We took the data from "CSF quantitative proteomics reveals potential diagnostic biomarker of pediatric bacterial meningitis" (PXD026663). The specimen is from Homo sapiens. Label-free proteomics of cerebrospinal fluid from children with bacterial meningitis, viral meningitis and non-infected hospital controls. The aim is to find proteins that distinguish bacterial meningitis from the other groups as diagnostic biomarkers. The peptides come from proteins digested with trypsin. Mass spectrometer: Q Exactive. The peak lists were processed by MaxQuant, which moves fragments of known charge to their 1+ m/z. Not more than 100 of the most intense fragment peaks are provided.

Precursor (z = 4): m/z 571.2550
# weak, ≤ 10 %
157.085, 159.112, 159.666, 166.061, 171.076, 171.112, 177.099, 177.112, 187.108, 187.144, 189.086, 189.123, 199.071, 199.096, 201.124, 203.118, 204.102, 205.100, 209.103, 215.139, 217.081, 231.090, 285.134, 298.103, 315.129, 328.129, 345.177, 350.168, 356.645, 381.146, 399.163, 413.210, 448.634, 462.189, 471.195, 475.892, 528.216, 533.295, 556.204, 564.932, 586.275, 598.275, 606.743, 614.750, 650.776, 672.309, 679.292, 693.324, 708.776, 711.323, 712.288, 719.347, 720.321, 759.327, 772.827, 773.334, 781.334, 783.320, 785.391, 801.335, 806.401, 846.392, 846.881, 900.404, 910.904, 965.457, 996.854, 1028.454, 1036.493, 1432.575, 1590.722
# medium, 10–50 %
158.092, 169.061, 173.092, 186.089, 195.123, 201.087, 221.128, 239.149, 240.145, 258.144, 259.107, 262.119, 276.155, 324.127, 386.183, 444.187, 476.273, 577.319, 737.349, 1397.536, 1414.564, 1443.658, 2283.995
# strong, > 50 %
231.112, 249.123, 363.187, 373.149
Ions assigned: none made
Top hit: unassigned